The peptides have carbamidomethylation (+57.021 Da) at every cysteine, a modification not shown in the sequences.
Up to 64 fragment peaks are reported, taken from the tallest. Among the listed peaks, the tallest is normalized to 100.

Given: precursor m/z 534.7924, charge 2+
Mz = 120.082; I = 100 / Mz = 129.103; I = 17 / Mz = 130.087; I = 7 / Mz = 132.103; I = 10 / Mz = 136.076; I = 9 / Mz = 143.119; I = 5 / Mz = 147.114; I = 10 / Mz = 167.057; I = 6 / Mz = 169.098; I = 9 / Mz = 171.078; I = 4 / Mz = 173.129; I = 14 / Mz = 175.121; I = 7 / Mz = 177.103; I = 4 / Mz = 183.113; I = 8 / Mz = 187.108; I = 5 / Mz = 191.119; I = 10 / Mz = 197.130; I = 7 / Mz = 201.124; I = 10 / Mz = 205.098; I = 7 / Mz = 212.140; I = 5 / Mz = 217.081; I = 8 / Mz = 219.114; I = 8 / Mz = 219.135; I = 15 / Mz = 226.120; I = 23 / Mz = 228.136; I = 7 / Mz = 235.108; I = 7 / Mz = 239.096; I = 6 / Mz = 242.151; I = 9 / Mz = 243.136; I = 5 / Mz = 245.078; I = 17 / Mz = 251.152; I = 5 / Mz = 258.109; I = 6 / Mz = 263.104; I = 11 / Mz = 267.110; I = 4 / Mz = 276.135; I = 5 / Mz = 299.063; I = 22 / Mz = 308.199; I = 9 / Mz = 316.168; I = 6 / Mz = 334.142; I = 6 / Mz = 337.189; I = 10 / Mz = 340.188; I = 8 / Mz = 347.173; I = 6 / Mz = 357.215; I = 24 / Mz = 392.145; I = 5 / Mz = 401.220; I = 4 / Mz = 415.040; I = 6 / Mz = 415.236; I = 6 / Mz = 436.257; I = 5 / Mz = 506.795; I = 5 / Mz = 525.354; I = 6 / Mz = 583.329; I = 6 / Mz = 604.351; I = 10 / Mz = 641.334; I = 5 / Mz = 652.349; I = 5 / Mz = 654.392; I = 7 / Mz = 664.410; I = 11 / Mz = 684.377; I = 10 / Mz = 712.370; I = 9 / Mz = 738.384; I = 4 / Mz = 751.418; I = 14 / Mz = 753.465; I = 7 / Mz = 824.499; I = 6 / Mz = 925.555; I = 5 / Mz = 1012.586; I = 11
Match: FGEAPPLPQL 95%
PTMs: none
Bond coverage: 5 of 9
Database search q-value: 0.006
Residues the ladder does not order: F1-G2, P5-L7, P8-Q9
Assignments: 120.082 -> imm F, 132.103 -> y1, 177.103 -> a2, 205.098 -> b2, 242.151 -> y2-H2O, 243.136 -> y2-NH3, 258.109 -> internal GEA, 308.199 -> internal PPL, 334.142 -> b3, 340.188 -> y3-NH3, 357.215 -> y3, 436.257 -> internal PLPQ, 664.410 -> y6, 684.377 -> a7, 712.370 -> b7

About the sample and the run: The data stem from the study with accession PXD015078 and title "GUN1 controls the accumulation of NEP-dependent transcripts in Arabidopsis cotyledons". The material is from Arabidopsis thaliana. Sample details: strain: Col-0; genotype: wild type; material: seedlings (cotyledons); treatment: lincomycin; time: 6 days after sowing; extract: soluble protein fraction. Peptides were produced with trypsin as the protease. The instrument was Q Exactive.